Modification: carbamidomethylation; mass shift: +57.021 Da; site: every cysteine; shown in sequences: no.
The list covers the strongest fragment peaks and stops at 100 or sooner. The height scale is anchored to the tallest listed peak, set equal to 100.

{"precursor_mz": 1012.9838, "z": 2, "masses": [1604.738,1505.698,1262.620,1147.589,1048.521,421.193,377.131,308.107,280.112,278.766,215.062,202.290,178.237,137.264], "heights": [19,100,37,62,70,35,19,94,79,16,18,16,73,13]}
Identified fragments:
- 1048.521: y9
- 1147.589: y10
- 1262.620: y11
- 1505.698: y14
- 308.107: b2
- 421.193: b3
- 280.112: a2
Matches:
#1 CFIVGADN[+0.9840]VGSTQMQQIR (90%)
Modified residues: deamidation on N8 | Chemical formula: C84H137N25O29S2 | Theoretical neutral mass: 2023.9455 Da | Error: +3.7 ppm | Explained intensity: 73% | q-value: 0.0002 | Measured neutral mass: 2023.953 Da

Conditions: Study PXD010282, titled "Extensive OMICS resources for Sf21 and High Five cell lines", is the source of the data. The study covers Spodoptera frugiperda and Trichoplusia ni. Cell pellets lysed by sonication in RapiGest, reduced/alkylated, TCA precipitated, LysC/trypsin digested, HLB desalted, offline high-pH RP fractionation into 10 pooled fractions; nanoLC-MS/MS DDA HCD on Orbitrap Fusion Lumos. Sample details: strain: High Five; material: cells; extract: tryptic peptides, high pH reversed-phase prefractionated; method: MaxQuant Andromeda peak list, HCD FTMS. Digestion enzyme: trypsin. Fragment m/z values are singly charged equivalents where a charge could be assigned, and as recorded otherwise.